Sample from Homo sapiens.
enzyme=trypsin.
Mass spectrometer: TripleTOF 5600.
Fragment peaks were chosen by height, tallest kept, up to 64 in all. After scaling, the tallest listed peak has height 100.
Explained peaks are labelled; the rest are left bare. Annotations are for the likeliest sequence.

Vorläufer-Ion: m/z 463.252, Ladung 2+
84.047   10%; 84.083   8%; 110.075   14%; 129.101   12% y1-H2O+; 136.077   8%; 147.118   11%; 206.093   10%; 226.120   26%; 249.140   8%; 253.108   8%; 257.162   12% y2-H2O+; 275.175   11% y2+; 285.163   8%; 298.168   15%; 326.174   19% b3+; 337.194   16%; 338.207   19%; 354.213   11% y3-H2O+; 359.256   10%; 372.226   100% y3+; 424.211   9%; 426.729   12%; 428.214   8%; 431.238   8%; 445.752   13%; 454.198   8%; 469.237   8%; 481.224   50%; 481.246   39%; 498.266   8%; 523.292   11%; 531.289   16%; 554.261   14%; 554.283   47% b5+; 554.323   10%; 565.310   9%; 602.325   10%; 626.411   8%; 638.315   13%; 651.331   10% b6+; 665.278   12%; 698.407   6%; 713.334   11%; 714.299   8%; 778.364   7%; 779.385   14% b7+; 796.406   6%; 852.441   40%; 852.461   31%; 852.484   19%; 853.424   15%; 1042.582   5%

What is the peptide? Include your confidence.
1) (pyro)-QTLEVPQK	85%

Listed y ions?
y2 and y3.

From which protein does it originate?
G patch domain-containing protein 1 (GPATCH1, Q9BRR8), residues 844 to 851.

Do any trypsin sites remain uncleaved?
It has none.

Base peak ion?
m/z 372.226 corresponds to y3+, i.e. the last 3 residues (PQK), charge 1+.